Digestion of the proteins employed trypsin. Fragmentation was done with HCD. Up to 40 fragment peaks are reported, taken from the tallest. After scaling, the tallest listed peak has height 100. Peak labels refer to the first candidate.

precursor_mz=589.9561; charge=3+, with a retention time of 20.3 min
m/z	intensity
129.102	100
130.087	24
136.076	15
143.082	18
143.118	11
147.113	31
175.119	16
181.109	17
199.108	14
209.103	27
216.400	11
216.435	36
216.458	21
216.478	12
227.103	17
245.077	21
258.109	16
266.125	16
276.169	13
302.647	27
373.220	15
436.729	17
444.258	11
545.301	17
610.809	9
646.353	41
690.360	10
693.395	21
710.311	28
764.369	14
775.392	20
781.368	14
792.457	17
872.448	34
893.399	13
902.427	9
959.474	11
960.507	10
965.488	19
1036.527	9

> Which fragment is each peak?
  175.119 y1
  266.125 b2
  276.169 y2
  373.220 y3
  436.729 y8^2
  444.258 y4
  545.301 y5
  646.353 y6
  710.311 b6
  775.392 y7
  872.448 y8
  959.474 y9

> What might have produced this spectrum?
HQLSDEVSPETTAPTR
Confidence: 0.99

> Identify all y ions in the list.
y1, y2, y3, y4, y5, y6, y7, y8 and y9.

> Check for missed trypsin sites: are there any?
None present.

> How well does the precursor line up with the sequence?
Error in ppm: +1.7 (calculated m/z 589.9551).

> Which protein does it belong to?
Coiled coil helix coiled coil helix (EmuJ_000750300, A0A068YCN1), residues 32 to 47.